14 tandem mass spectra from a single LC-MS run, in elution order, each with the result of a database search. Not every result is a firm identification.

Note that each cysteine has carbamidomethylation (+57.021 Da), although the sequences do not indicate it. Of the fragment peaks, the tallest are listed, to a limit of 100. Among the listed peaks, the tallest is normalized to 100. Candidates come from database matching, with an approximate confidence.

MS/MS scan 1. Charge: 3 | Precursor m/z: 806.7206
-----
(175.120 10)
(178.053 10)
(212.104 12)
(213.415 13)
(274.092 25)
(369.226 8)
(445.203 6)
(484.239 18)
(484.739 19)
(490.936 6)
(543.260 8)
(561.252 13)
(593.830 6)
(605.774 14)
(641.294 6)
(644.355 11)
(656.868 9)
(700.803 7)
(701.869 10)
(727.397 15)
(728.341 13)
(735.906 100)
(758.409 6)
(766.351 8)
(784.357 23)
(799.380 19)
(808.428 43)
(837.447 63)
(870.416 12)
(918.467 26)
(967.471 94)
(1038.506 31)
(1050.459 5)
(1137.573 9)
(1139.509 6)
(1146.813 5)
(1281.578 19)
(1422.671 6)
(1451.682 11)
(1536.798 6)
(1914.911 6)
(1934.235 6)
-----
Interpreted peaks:
y(1) 175.120
internal-PGG 212.104
y(10)^2 484.239
y(10)^2 M+1 484.739
y(5) 543.260
b(12)-H2O^2 561.252
b(13)^2 605.774
b(14)^2 641.294
y(7) 728.341
b(7)-H2O 766.351
b(7) 784.357
y(8) 799.380
y(9) 870.416
y(10) 967.471
y(11) 1038.506
y(12) 1137.573
b(12) 1139.509
b(14) 1281.578
b(16) 1451.682
b(22)-H2O 1914.911
Candidate peptides:
#1 ERQPDGTPGGSGAAVAPAAGQGSHSR | highly likely

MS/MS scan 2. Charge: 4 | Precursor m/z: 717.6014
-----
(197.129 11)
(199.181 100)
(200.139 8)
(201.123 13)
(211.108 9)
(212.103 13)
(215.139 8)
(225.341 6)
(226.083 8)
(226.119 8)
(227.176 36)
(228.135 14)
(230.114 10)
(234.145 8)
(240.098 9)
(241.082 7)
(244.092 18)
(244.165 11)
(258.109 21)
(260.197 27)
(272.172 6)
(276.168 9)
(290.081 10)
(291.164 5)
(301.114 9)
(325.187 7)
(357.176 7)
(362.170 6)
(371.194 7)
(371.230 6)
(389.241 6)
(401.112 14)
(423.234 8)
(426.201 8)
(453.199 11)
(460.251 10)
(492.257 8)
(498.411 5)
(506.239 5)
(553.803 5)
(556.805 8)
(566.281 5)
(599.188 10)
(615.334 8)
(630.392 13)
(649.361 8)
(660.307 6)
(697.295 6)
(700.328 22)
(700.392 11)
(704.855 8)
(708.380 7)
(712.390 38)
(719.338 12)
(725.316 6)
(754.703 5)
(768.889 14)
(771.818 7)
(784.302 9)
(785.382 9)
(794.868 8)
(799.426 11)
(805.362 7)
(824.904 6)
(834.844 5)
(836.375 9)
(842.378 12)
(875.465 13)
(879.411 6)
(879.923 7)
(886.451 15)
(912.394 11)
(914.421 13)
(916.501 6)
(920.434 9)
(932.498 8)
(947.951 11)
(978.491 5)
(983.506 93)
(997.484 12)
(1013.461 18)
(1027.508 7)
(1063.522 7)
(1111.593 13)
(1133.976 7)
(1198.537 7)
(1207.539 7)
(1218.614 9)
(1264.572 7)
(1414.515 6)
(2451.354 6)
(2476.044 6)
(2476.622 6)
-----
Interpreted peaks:
a(2) 199.181
b(2) 227.176
internal-ADG 244.092
y(2) 260.197
internal-VQE 357.176
y(3)-H2O 371.230
y(3) 389.241
internal-PPEE 453.199
y(9)^2 492.257
internal-PPEEL 566.281
y(5) 615.334
y(6) 712.390
b(19)^3 719.338
y(7) 799.426
y(21)^3 805.362
y(16)^2 879.411
y(8) 886.451
y(17)^2 947.951
y(9) 983.506
y(18)^2 997.484
y(10) 1111.593
y(21)-H2O^2 1198.537
y(21)^2 1207.539
Candidate peptides:
#1 LLVQECMVHDCADGKKPSSPPEELK | almost certain

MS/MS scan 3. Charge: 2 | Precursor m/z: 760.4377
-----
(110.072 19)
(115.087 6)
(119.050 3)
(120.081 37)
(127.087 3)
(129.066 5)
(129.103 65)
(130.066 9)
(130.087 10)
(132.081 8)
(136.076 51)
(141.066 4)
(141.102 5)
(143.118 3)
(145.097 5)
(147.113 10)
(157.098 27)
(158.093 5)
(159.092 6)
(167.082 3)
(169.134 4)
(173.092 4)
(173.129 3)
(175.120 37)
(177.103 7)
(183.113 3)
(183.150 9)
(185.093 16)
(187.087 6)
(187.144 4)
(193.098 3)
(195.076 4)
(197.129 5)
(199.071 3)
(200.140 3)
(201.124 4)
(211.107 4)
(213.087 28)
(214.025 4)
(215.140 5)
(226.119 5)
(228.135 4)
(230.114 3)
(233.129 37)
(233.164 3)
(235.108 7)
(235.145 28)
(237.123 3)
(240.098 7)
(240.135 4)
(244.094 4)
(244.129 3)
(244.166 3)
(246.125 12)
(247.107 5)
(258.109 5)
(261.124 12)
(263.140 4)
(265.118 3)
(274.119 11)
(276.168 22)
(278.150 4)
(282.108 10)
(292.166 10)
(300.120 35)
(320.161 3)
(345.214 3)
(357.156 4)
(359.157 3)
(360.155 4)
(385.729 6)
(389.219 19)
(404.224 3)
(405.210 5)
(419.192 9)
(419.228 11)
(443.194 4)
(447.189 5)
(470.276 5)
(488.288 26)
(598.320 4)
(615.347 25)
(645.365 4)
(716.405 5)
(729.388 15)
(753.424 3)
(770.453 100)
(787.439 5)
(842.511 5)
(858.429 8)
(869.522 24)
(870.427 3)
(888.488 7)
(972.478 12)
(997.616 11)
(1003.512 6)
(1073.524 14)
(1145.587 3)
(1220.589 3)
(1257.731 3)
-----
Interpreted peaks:
Imm-Y 136.076
y(1)-NH3 158.093
y(1) 175.120
internal-PAG 226.119
internal-AGV 228.135
a(2) 235.145
internal-GVS 244.129
b(2) 263.140
y(8)^2 385.729
internal-PYK 389.219
internal-VPYK 488.288
y(8)-NH3 753.424
y(8) 770.453
y(9) 869.522
y(10) 997.616
y(12) 1257.731
Candidate peptides:
#1 YVPYKVPAGVSLAR | highly likely
Looks chimeric with: SPDFTNENPLETR/2 at m/z 760.36, with b(2) 185.093, y(2) 276.168, b(3) 300.120, y(3) 405.210, b(4) 447.189, y(5) 615.347, y(6) 729.388, y(7) 858.429, y(8) 972.478, y(9) 1073.524, y(10) 1220.589

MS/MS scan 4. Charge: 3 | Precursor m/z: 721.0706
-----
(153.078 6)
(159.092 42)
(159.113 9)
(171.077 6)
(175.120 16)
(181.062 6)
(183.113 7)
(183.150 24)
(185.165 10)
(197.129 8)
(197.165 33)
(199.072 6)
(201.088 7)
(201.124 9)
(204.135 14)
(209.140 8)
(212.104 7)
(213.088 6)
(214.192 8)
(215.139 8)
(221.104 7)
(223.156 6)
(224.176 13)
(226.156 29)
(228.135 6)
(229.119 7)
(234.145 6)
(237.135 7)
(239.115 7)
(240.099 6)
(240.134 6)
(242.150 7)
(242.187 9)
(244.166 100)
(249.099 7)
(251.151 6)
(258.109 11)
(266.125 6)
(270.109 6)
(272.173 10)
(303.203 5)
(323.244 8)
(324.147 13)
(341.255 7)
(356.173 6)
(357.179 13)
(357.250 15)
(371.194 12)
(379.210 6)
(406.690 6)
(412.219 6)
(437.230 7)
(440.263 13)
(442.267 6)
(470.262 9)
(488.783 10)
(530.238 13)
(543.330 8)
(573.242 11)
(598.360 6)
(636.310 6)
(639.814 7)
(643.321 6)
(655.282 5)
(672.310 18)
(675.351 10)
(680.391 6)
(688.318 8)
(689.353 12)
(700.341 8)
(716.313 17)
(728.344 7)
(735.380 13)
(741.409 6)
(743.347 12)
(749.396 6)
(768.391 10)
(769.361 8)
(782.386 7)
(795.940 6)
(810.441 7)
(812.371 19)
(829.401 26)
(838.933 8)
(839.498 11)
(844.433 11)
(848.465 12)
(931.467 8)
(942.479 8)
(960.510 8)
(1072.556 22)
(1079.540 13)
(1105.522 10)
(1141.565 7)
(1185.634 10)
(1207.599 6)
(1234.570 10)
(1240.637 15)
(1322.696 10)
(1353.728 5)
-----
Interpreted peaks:
Imm-W 159.092
a(2) 214.192
b(2)-H2O 224.176
b(5)-H2O^2 226.156
internal-VGA 228.135
internal-GAE-H2O 240.099
b(2) 242.187
y(2) 244.166
internal-GAE 258.109
b(3)-H2O 323.244
b(3) 341.255
internal-VGAE 357.179
y(3) 357.250
internal-EIQ 371.194
internal-IQH 379.210
internal-HWL 437.230
b(9)^2 488.783
internal-TYQH 530.238
y(4) 543.330
b(6) 598.360
y(5) 680.391
b(13)^2 741.409
b(8) 839.498
y(16)^2 960.510
y(8) 1072.556
y(9) 1185.634
y(10) 1322.696
Candidate peptides:
#1 KIVGAEIQHITYQHWLPK | almost certain

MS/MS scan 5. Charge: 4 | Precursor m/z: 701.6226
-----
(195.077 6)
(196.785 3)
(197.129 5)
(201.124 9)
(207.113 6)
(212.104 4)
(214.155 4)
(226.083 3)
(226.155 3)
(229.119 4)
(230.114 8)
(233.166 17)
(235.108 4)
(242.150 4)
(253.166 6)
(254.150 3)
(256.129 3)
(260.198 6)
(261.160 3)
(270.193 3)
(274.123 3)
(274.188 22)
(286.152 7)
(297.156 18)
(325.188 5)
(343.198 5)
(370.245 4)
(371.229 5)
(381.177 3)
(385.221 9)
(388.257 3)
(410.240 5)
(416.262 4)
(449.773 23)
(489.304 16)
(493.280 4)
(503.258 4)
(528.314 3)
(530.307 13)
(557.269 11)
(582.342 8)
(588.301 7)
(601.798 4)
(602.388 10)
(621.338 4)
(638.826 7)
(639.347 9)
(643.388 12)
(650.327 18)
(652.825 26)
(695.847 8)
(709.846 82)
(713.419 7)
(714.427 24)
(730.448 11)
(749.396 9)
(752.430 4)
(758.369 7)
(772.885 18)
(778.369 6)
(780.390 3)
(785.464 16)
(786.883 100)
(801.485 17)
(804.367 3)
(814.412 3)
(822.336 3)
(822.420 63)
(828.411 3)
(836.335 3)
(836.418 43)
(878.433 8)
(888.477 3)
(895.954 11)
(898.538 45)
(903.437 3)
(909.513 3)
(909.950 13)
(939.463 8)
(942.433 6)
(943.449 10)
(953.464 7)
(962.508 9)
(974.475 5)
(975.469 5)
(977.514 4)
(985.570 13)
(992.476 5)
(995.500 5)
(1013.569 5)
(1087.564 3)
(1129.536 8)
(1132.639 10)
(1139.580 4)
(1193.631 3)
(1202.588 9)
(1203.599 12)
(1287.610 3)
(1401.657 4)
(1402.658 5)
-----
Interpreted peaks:
internal-FS-CO 207.113
internal-NP 212.104
internal-QL-CO 214.155
internal-TQ 230.114
internal-FS 235.108
internal-QL 242.150
b(2)-NH3 253.166
internal-PGV 254.150
internal-SPA 256.129
y(2) 260.198
b(2) 270.193
internal-PAQ 297.156
internal-QLT-H2O 325.188
internal-QLT 343.198
y(3)-H2O 370.245
y(3)-NH3 371.229
b(3) 385.221
y(3) 388.257
internal-PAQL 410.240
y(8)^2 449.773
y(4) 489.304
b(5) 557.269
b(9)^2 588.301
y(5) 602.388
internal-PAQLTQ 639.347
b(10)^2 652.825
b(11)^2 709.846
y(6)-NH3 713.419
y(6) 730.448
b(12)^2 758.369
b(13)-NH3^2 778.369
b(13)^2 786.883
y(7) 801.485
b(14)^2 836.418
y(8) 898.538
b(15)^2 909.950
b(16)^2 953.464
y(9) 985.570
b(8)-NH3 995.500
y(10) 1132.639
b(10)-NH3 1287.610
b(11)-NH3 1401.657
b(11)-NH3 M+1 1402.658
Candidate peptides:
#1 LRDGDRLWYENPGVFSPAQLTQIK | almost certain

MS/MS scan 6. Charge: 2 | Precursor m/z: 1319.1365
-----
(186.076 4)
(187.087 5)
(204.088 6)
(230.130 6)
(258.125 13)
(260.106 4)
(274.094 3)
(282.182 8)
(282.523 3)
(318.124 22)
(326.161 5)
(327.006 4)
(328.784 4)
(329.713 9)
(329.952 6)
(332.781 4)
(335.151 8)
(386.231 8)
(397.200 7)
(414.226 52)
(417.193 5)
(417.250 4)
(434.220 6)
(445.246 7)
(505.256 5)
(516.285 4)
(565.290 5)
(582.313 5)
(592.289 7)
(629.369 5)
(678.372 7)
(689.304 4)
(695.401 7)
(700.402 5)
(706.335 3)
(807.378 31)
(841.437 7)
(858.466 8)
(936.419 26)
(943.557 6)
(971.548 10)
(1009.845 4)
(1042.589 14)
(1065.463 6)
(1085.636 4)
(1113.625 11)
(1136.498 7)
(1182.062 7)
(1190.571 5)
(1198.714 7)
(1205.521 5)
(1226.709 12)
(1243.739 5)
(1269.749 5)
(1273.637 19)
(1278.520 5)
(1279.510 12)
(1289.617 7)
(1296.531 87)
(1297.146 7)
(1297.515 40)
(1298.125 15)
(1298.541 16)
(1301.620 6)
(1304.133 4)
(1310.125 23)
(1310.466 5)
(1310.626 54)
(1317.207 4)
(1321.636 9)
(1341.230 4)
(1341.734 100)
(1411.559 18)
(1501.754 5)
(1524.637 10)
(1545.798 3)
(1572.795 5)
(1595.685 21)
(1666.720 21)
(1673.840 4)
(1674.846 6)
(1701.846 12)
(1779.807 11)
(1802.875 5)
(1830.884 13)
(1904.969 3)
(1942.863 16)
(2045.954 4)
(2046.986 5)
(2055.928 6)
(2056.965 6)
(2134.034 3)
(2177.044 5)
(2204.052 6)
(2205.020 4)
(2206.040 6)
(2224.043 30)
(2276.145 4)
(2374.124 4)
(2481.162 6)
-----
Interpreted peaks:
a(2) 230.130
b(2) 258.125
internal-VC 260.106
internal-PAL 282.182
y(2)-NH3 318.124
y(2) 335.151
a(3) 386.231
b(3)-NH3 397.200
b(3) 414.226
y(3)-NH3 417.193
y(3) 434.220
internal-PALY 445.246
y(4) 505.256
b(5)-NH3 565.290
b(5) 582.313
y(5) 592.289
internal-PALYLA 629.369
b(6)-NH3 678.372
y(6)-NH3 689.304
b(6) 695.401
y(6) 706.335
y(7) 807.378
b(7)-NH3 841.437
b(7) 858.466
y(8) 936.419
a(8) 943.557
b(8) 971.548
b(9) 1042.589
y(9) 1065.463
b(10) 1113.625
y(10) 1136.498
y(21)-NH3^2 1182.062
y(21)^2 1190.571
a(11) 1198.714
b(11) 1226.709
y(11)-H2O 1278.520
y(11)-NH3 1279.510
y(11) 1296.531
parent-H2O^2 1310.125
parent-NH3^2 1310.626
b(12) 1341.734
y(12) 1411.559
b(13) 1501.754
y(13) 1524.637
b(14) 1572.795
y(14) 1595.685
y(15) 1666.720
a(15) 1673.840
a(15) M+1 1674.846
b(15) 1701.846
y(16) 1779.807
b(16) 1830.884
y(17) 1942.863
y(18) 2055.928
b(20) 2204.052
y(20)-H2O 2206.040
y(20) 2224.043
Candidate peptides:
#1 AWRPALYLAALDCAEETNSAVCR | almost certain

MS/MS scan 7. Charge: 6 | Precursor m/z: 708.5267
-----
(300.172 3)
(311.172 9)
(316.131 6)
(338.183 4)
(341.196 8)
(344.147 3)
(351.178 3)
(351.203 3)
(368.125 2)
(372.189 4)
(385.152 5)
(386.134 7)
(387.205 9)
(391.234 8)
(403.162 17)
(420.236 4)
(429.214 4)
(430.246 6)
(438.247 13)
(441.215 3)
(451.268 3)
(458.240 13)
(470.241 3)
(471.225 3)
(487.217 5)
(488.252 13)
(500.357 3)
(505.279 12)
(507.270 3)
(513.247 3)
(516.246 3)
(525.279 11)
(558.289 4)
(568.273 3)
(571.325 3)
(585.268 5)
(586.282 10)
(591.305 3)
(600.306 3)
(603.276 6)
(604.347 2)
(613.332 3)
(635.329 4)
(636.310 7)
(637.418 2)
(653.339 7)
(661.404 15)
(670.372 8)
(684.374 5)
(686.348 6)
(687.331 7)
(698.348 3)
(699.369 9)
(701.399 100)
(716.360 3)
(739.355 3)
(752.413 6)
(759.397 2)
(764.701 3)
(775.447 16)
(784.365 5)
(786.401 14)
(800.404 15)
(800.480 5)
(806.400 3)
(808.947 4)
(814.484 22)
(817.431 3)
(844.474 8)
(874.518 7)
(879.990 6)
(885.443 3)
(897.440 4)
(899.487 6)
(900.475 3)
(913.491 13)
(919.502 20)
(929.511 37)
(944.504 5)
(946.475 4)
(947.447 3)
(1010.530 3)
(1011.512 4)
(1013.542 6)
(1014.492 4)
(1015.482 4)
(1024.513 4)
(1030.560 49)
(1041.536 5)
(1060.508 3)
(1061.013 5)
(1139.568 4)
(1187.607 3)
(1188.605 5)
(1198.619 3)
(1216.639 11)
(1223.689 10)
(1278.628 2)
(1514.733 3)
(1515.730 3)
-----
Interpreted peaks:
y(3) 341.196
y(4)-H2O 420.236
y(4) 438.247
y(5)-H2O 507.270
y(5) 525.279
y(6)-H2O 635.329
y(6)-NH3 636.310
y(6) 653.339
b(7) 687.331
b(8) 786.401
y(7) 800.404
b(9) 899.487
y(8) 913.491
y(26)^3 1011.512
y(9)-NH3 1024.513
y(9) 1041.536
y(10) 1188.605
b(31)^3 1198.619
y(13) 1514.733
y(13) M+1 1515.730
Candidate peptides:
#1 TVGGKEDVIWELLNHAQEHFGKDKPDNFQLFQSPHGK | highly likely

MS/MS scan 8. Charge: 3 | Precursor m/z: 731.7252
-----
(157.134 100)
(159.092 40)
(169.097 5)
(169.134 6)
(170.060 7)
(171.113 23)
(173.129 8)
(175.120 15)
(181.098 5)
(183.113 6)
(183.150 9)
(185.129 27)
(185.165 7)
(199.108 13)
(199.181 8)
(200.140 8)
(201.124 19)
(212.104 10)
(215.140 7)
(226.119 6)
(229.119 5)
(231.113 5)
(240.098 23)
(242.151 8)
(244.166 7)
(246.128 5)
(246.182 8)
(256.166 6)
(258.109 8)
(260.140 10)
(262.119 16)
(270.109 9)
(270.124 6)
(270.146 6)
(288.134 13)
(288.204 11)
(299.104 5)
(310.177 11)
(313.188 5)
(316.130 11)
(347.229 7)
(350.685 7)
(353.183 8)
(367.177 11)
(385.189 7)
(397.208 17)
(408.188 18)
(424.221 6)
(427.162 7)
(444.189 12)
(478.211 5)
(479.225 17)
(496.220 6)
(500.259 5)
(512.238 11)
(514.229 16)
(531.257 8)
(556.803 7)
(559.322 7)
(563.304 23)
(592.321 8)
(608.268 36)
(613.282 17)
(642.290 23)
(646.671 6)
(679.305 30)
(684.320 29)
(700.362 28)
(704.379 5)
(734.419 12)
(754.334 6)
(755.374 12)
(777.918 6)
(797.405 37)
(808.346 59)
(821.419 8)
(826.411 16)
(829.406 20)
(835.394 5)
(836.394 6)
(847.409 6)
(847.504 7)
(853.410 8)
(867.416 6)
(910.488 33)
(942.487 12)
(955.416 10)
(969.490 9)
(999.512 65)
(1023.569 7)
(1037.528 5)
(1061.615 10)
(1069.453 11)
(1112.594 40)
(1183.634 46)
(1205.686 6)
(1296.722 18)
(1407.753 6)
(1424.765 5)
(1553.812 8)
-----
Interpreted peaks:
a(2) 157.134
Imm-W 159.092
b(2) 185.129
internal-ALG 242.151
y(2) 246.182
b(3) 256.166
internal-APT 270.146
internal-QLA 313.188
y(3) 347.229
y(6)^2 350.685
internal-PTW-H2O 367.177
internal-PTW 385.189
internal-WEQ 444.189
y(9)^2 500.259
internal-PTWE 514.229
y(10)^2 556.803
y(5) 563.304
y(11)^2 592.321
internal-PTWEQ 642.290
y(17)^3 646.671
y(6) 700.362
y(13)-NH3^2 704.379
internal-PTWEQL 755.374
y(7) 829.406
y(8) 942.487
y(9) 999.512
y(10) 1112.594
y(11) 1183.634
y(12) 1296.722
y(13)-NH3 1407.753
y(13) 1424.765
y(14) 1553.812
Candidate peptides:
#1 ALAPTWEQLALGLEHSETVK | almost certain

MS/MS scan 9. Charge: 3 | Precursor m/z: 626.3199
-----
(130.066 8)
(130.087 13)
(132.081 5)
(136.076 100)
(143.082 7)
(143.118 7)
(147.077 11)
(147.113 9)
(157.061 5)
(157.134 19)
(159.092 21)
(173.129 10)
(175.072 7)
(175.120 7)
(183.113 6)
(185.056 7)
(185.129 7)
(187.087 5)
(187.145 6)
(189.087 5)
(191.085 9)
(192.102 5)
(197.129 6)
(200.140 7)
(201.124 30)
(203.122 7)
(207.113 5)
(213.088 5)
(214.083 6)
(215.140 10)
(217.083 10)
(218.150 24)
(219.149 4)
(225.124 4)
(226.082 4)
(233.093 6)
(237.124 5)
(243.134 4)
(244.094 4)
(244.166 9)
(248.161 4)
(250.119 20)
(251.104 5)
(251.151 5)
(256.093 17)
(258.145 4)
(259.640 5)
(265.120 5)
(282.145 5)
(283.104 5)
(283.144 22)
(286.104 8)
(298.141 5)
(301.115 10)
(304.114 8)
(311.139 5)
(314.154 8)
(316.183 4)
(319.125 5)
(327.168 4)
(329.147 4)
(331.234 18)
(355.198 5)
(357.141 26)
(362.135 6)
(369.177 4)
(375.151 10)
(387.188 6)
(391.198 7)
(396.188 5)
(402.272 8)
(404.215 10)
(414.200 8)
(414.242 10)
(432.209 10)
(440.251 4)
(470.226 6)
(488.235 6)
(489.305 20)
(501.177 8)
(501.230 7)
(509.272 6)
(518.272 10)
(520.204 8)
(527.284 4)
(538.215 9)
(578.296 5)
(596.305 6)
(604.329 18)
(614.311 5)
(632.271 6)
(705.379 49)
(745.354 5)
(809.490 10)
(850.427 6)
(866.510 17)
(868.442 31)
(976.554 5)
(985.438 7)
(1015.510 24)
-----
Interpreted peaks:
y(1)-NH3 130.087
Imm-Y 136.076
a(2) 147.077
y(1) 147.113
b(2)-H2O 157.061
internal-AI-CO 157.134
b(2) 175.072
internal-AI 185.129
internal-TD-CO 189.087
y(2)-H2O 200.140
y(2)-NH3 201.124
internal-TD 217.083
y(2) 218.150
internal-YT-CO 237.124
b(3)-H2O 244.094
internal-SGI 258.145
internal-YT 265.120
internal-FY-CO 283.144
internal-TDS-H2O 286.104
b(4)-H2O 301.115
internal-TDS 304.114
internal-FY 311.139
b(4) 319.125
y(3) 331.234
internal-TDSA 375.151
internal-DSAI 387.188
y(4) 402.272
a(5) 404.215
b(5)-H2O 414.200
b(5) 432.209
y(5) 489.305
b(6)-H2O 527.284
y(6) 604.329
b(7)-H2O 614.311
y(7) 705.379
b(8)-H2O 745.354
y(8)-H2O 850.427
y(8) 868.442
y(9) 1015.510
Candidate peptides:
#1 SSSGILSMVFYTDSAIAK | almost certain

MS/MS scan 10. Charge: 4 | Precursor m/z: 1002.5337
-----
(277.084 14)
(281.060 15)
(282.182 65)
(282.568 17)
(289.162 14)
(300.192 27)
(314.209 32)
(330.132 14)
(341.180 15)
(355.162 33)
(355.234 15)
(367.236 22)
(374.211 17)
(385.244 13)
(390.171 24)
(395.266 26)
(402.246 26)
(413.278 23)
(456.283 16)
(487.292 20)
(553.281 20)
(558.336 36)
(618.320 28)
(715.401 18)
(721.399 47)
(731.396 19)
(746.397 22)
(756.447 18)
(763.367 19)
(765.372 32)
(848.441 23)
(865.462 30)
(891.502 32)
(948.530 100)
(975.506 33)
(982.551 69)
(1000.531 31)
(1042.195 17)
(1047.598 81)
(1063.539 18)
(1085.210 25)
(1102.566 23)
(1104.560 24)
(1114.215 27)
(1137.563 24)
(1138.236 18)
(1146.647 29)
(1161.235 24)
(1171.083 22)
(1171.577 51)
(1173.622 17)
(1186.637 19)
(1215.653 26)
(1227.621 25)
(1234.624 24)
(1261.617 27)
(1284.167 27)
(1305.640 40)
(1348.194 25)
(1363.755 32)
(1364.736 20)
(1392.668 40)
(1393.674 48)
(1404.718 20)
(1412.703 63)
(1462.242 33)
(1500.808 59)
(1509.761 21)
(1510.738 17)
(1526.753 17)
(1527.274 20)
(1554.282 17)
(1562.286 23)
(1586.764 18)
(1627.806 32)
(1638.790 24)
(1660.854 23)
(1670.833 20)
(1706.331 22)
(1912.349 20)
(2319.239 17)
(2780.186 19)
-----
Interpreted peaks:
b(3)-H2O 282.182
b(3) 300.192
internal-SLL 314.209
internal-EAE 330.132
internal-QLL 355.234
internal-SLLA 385.244
b(4)-H2O 395.266
b(4) 413.278
y(6) 756.447
y(12)^2 765.372
y(8) 982.551
y(30)^3 1137.563
y(31)^3 1161.235
y(20)^2 1171.083
y(20)^2 M+1 1171.577
y(21)^2 1227.621
y(22)^2 1284.167
y(10) 1305.640
y(23)^2 1348.194
y(11) 1392.668
y(11) M+1 1393.674
y(24)^2 1412.703
y(25)^2 1462.242
y(26)^2 1526.753
y(27)^2 1562.286
y(13) 1586.764
Candidate peptides:
#1 IVSLLAASEAEVEQLLSERAPLTGHSCYPEALLHFR | highly likely

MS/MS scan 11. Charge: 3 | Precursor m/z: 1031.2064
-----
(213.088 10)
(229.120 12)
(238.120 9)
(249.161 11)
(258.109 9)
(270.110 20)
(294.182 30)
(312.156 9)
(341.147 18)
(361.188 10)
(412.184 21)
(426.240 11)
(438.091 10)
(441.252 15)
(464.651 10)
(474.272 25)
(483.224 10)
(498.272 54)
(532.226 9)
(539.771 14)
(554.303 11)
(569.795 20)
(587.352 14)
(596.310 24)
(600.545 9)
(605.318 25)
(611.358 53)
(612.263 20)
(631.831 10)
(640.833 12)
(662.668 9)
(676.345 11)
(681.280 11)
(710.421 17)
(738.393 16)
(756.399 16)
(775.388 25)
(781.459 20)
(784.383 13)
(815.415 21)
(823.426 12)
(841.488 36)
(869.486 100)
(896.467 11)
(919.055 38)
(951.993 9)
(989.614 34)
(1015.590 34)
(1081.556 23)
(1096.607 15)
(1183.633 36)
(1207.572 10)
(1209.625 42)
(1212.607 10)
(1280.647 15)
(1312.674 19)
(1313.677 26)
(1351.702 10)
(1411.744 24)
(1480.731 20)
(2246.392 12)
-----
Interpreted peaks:
internal-PD 213.088
internal-VE 229.120
internal-PDG 270.110
y(2) 294.182
internal-PDGA 341.147
internal-PDGAA 412.184
b(9)-H2O^2 426.240
y(3) 441.252
y(4) 498.272
b(6) 554.303
b(12)^2 569.795
b(13)-H2O^2 596.310
b(13)^2 605.318
y(5) 611.358
b(14)-H2O^2 631.831
b(14)^2 640.833
b(15)^2 676.345
y(6) 710.421
b(8)-H2O 738.393
b(8) 756.399
b(17)-H2O^2 775.388
y(7) 781.459
b(17)^2 784.383
a(9) 841.488
b(9) 869.486
b(11) 1081.556
y(10) 1096.607
y(11) 1183.633
b(13) 1209.625
b(14) 1280.647
y(12) 1312.674
y(12) M+1 1313.677
b(15) 1351.702
y(13) 1411.744
b(16) 1480.731
Candidate peptides:
#1 RTGPAATTLPDGAAAESLVESSEVAVIGFFK | almost certain

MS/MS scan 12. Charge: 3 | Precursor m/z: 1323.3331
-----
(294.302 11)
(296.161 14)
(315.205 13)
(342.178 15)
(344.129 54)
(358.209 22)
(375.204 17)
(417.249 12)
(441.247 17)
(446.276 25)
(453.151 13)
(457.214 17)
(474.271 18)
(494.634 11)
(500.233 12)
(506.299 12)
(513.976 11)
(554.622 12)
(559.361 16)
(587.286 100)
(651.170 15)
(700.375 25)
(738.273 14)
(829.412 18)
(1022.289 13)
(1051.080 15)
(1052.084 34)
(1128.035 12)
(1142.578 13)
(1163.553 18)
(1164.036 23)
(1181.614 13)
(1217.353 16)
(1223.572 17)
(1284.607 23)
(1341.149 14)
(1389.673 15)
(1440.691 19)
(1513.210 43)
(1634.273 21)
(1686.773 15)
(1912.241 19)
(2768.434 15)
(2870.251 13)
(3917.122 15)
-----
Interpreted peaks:
y(6)-NH3^2 342.178
internal-PMD 344.129
b(4) 417.249
a(5) 446.276
internal-LPMD 457.214
b(5) 474.271
y(5) 587.286
y(6) 700.375
y(7) 829.412
y(10) 1142.578
Candidate peptides:
#1 IFVGGLNPEATEEKIREYFGEFGEIEAIELPMDPK | about even

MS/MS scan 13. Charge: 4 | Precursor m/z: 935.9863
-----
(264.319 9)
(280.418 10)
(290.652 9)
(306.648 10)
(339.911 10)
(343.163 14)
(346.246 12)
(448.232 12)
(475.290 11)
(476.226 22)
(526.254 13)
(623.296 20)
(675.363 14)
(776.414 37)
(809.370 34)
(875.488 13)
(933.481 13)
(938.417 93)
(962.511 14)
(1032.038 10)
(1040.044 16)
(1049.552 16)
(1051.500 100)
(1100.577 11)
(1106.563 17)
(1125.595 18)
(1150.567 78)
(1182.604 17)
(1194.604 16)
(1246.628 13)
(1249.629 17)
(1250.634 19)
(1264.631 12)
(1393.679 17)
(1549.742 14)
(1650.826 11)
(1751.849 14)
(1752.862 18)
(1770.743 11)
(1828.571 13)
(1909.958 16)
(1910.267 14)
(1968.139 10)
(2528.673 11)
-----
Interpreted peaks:
internal-VQD 343.163
y(3) 346.246
a(4) 448.232
y(4) 475.290
b(4) 476.226
b(8)^2 526.254
b(5) 623.296
y(6) 675.363
y(7) 776.414
b(6) 809.370
y(8) 875.488
b(7) 938.417
y(9) 962.511
y(20)^2 1040.044
y(10) 1049.552
b(8) 1051.500
y(11) 1106.563
b(9) 1150.567
y(23)^2 1182.604
y(24)^2 1246.628
b(10) 1249.629
b(10) M+1 1250.634
y(13) 1264.631
y(14) 1393.679
b(13) 1549.742
y(16) 1650.826
y(17) 1751.849
y(17) M+1 1752.862
Candidate peptides:
#1 [Gln->pyro-Glu]-QLNHFWEIVVQDGITLITKEEASGSSVTAEEAKK | almost certain

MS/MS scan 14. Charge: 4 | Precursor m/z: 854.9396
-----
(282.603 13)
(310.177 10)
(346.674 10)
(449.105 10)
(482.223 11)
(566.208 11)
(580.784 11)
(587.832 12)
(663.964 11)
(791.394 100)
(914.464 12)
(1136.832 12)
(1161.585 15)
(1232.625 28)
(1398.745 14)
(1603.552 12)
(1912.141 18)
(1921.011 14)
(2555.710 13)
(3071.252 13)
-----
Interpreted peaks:
y(2) 310.177
internal-PPSAE 482.223
y(7) 791.394
b(8) 914.464
y(10) 1161.585
y(11) 1232.625
Candidate peptides:
#1 FQDALEPLLSWLADTEELIANQKPPSAEYK | about even

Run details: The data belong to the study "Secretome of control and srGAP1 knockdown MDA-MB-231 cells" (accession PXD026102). Source species: Homo sapiens. The study asks how knockdown of the Rho GTPase-activating protein srGAP1 changes the proteins secreted by MDA-MB-231 breast cancer cells, in relation to metastasis. Conditioned media from control and srGAP1 shRNA knockdown cells were compared by label-free proteomics, with three biological replicates each measured in technical duplicate. Recorded for this sample: strain: MDA-MB-231; material: conditioned medium (secretome); health: breast cancer; time: 48 h conditioning. The proteins were cleaved with trypsin. Instrument used: Q Exactive HF.